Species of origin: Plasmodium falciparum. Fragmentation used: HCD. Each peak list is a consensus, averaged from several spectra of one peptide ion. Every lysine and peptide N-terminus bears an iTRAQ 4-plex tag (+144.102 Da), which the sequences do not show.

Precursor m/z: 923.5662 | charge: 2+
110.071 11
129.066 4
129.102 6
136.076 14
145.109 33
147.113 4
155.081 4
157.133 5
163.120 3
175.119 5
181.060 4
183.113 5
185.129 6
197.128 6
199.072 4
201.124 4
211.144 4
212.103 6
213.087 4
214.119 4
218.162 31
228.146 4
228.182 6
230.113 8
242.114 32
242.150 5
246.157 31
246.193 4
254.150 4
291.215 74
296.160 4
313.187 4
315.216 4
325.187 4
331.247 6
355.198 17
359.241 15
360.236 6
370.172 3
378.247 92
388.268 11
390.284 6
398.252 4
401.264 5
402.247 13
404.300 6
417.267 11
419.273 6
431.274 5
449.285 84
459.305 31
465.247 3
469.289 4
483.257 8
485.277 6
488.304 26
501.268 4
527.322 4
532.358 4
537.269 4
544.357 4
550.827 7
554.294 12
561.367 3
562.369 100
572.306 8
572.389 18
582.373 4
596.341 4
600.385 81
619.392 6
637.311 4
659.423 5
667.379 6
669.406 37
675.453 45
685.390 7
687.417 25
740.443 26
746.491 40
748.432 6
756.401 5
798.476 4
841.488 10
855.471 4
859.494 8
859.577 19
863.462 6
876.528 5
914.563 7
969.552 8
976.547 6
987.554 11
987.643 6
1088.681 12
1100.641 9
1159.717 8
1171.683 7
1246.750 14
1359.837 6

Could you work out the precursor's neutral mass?
Computed: 1845.118 Da. Method: (m/z − 1.00728) × 2.

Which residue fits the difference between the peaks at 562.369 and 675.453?
The two peaks differ by 113.084; this matches leucine or isoleucine (L/I), residue mass 113.084.

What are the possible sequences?
TIGALSATQLAILASK
Probability: 0.99

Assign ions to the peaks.
129.066 (internal GA) | 145.109 (tag ion) | 157.133 (internal AL-CO) | 183.113 (internal LS-H2O) | 185.129 (internal AL) | 201.124 (internal LS) | 212.103 (internal TQ-H2O) | 218.162 (a1) | 230.113 (internal TQ) | 242.150 (internal QL) | 246.157 (b1) | 291.215 (y1) | 313.187 (internal QLA) | 331.247 (a2) | 359.241 (b2) | 360.236 (y2-H2O) | 378.247 (y2) | 388.268 (a3) | 398.252 (b3-H2O) | 431.274 (y3-H2O) | 449.285 (y3) | 469.289 (b4-H2O) | 544.357 (y4-H2O) | 562.369 (y4) | 572.389 (a5) | 582.373 (b5-H2O) | 600.385 (b5) | 659.423 (a6) | 669.406 (b6-H2O) | 675.453 (y5) | 687.417 (b6) | 740.443 (b7-H2O) | 746.491 (y6) | 841.488 (b8-H2O) | 859.494 (b8) | 859.577 (y7) | 914.563 (parent-H2O^2) | 969.552 (b9-H2O) | 987.554 (b9) | 1088.681 (y9) | 1100.641 (b10) | 1159.717 (y10) | 1171.683 (b11) | 1246.750 (y11) | 1359.837 (y12)

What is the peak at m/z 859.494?
mz=859.494; ion=b8; description=the first 8 residues (TIGALSAT), charge 1+

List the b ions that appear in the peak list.
b1, b2, b5, b6, b8, b9, b10 and b11.